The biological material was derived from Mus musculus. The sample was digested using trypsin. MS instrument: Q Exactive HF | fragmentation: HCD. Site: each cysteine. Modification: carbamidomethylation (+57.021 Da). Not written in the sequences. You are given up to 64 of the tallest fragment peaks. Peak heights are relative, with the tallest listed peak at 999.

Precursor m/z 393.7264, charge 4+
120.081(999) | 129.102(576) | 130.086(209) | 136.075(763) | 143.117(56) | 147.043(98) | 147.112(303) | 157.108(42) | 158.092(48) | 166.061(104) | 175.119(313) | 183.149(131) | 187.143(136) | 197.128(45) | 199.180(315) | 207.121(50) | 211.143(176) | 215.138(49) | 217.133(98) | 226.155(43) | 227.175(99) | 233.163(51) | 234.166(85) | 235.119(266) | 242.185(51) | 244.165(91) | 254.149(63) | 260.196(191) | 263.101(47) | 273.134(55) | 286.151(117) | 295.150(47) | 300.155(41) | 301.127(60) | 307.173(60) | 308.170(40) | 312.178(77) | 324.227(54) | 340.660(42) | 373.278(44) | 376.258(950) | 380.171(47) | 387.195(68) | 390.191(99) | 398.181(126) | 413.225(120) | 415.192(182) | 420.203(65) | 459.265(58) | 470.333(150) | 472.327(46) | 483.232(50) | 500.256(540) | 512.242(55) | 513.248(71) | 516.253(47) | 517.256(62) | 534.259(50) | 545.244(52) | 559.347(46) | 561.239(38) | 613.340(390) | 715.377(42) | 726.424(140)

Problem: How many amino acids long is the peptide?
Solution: A total of 14 residues.

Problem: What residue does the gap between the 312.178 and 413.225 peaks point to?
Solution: The separation is 101.047, consistent with threonine (T) at residue mass 101.048.

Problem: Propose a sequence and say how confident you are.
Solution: IKFDAGTLLLSTHR
Posterior probability: 0.99

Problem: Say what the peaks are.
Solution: 120.081 = immonium F, 157.108 = y1-18, 158.092 = y1-17, 175.119 = y1, 242.185 = b2, 295.150 = y2-17, 307.173 = y5^2+, 312.178 = y2, 413.225 = y3, 483.232 = y4-17, 500.256 = y4, 613.340 = y5, 715.377 = b7-18, 726.424 = y6